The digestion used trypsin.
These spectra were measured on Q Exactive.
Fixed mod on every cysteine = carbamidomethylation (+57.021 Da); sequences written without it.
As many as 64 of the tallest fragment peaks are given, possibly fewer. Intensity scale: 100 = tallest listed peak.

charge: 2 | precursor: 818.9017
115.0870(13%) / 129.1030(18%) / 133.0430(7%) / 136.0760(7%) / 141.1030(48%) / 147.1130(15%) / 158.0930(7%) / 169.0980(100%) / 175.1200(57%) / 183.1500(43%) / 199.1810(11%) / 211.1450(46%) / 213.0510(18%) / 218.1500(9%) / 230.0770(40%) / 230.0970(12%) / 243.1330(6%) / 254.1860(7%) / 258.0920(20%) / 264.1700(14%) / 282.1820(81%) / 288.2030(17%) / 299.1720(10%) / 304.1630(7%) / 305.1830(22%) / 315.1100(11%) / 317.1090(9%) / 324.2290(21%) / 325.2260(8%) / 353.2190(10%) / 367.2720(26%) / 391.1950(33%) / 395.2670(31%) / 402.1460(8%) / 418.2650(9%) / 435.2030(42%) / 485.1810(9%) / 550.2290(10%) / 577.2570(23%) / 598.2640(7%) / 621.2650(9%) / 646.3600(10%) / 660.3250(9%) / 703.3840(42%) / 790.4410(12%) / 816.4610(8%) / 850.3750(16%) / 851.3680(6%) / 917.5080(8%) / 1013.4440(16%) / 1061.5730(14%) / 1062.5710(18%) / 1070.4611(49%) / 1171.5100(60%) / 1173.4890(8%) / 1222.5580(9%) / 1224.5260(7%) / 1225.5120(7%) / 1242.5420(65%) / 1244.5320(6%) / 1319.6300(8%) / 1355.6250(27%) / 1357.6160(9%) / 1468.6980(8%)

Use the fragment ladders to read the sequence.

The 2+ precursor at m/z 818.9017 corresponds to a neutral mass of 1635.789 Da.

y-ion series, C-terminus onward, starting at 19.018 (water plus a proton):
y1 175.1200: +156.1022 = R
y2 304.1630: +129.0430 = E
y3 435.2030: +131.0400 = M
y4 550.2290: +115.0260 = D
y5 621.2650: +71.0360 = A
y7 850.3750: +229.1100 = tentatively Q + T, order unknown
y8 1013.4440: +163.0690 = Y
y9 1070.4611: +57.0171 = G
y10 1171.5100: +101.0489 = T
y11 1242.5420: +71.0320 = A
y12 1355.6250: +113.0830 = L/I
y13 1468.6980: +113.0730 = L/I
MH+ - last y ion: 168.10 = tentatively A + P, order unknown

b ions in order from the N-terminus, measured from a proton (1.007):
b2 169.0980: +168.0907 = tentatively A + P, order unknown
b3 282.1820: +113.0840 = L/I
b4 395.2670: +113.0850 = L/I

Combined: [168.0907 Da]LLATGY[229.1100 Da]ADMER. These steps give only the mass of each gap. Leu and Ile weigh the same, so both are written L.

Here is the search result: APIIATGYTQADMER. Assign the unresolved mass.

The gap of 168.0907 is AP, calculated 168.090.
The gap of 229.1100 is TQ, calculated 229.106.
The whole peptide comes to 1635.793 Da, against 1635.789 measured.

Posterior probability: 99%
Peak annotations:
  136.0760 immonium Y
  141.1030 a2
  158.0930 y1-NH3
  169.0980 b2
  175.1200 y1
  183.1500 PI-CO internal
  211.1450 PI internal
  254.1860 a3
  264.1700 b3-H2O
  282.1820 b3
  304.1630 y2
  324.2290 PII internal
  367.2720 a4
  395.2670 b4
  435.2030 y3
  550.2290 y4
  577.2570 y10-H2O++
  621.2650 y5
  850.3750 y7
  1013.4440 y8
  1070.4611 y9
  1171.5100 y10
  1224.5260 y11-H2O
  1225.5120 y11-NH3
  1242.5420 y11
  1355.6250 y12
  1468.6980 y13